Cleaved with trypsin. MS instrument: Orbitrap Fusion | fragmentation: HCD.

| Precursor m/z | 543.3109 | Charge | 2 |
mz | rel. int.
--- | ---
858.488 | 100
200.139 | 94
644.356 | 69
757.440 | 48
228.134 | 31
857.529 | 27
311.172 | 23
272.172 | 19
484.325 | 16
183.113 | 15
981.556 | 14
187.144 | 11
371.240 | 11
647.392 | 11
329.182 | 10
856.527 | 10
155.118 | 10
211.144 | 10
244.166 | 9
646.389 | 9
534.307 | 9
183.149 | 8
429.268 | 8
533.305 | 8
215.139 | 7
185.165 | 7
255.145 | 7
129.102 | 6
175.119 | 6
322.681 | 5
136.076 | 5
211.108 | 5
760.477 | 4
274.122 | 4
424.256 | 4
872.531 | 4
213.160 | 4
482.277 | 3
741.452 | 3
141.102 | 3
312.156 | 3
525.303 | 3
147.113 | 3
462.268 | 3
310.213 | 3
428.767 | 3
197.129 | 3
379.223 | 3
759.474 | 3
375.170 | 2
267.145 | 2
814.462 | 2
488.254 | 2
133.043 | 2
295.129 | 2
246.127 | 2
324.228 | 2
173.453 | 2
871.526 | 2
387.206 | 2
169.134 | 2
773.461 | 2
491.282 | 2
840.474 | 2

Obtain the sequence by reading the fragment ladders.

Converting the precursor at m/z 543.3109 (2+) to neutral mass gives 1084.607 Da.

Series: y; read from: C-terminus; start: water plus a proton (19.018):
y1 175.119: +156.101 = R
y2 272.172: +97.053 = P
y3 371.240: +99.068 = V
y4 484.325: +113.085 = L/I
y5 644.356: +160.031 = C(+57.02)
y6 757.440: +113.084 = L/I
y7 858.488: +101.048 = T
Last y ion to whole peptide (MH+): 227.13 = possibly A + R, or L/I + N, or Q + V (order not shown)

From the N-terminus, the b series, with one proton (1.007) as its origin:
b2 228.134: +227.127 = possibly A + R, or L/I + N, or Q + V (order not shown)
b3 329.182: +101.048 = T

These singly charged ions give only part of the sequence: <gap 227.127>TLC(+57.02)LVPR. Mass does not tell L from I, so L stands for either.

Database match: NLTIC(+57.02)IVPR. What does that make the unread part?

Gap 227.127 -> NL (227.127)
Peptide mass: 1084.606 Da (calculated).

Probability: 0.99
Explained peaks:
immonium C(cam) 133.04
internal VP-CO 169.13
y1 175.12
internal IV-CO 185.17
internal LT-CO 187.14
internal VP 197.13
a2 200.14
b2-NH3 211.11
internal IV 213.16
internal LT 215.14
b2 228.13
internal IC(+57.02)-CO 246.13
y2-NH3 255.15
y2 272.17
internal IC(+57.02) 274.12
internal IVP 310.21
b3-H2O 311.17
b3-NH3 312.16
y5²⁺ 322.68
b3 329.18
y3 371.24
internal TIC(+57.02) 375.17
y6²⁺ 379.22
internal IC(+57.02)I 387.21
b4-H2O 424.26
y4 484.33
internal LTIC(+57.02) 488.25
precursor-H2O²⁺ 534.31
y5 644.36
y6 757.44
y7-H2O 840.47
y7 858.49
Likely interfering peptide: NLPLIAVTSR (2+), giving y4 462.27, y5 533.31, y6 646.39, y7 759.47, y8 856.53